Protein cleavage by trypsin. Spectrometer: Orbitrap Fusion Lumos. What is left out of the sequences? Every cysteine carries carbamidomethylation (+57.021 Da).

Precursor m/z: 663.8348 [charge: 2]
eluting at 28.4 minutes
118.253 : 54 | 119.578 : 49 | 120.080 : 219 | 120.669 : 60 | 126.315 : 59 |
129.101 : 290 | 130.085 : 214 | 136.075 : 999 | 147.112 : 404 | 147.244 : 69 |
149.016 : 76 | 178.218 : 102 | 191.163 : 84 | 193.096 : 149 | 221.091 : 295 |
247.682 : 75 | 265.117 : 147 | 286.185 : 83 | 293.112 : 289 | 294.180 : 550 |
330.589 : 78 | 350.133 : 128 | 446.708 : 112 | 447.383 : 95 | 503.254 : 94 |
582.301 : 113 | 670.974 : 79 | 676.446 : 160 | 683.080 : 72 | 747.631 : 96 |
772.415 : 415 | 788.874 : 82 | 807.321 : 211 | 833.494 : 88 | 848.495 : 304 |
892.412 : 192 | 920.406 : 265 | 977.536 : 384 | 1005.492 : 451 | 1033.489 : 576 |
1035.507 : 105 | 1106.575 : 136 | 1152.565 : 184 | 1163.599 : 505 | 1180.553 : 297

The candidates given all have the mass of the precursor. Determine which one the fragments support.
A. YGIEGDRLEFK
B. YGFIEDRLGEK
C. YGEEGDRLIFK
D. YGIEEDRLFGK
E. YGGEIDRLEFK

The answer is C, YGEEGDRLIFK.

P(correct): 0.99
Annotation: y1 (147.112) | y2 (294.180) | y5 (676.446) | y7 (848.495) | y8 (977.536) | y9 (1106.575) | y10 (1163.599) | y10^2 (582.301) | b2 (221.091) | b3 (350.133) | b7 (807.321) | b8 (920.406) | b9 (1033.489) | b10 (1180.553) | y1-H2O (129.101) | y1-NH3 (130.085) | a2 (193.096) | a8 (892.412) | a9 (1005.492) | a10 (1152.565) | immonium F (120.080) | immonium Y (136.075)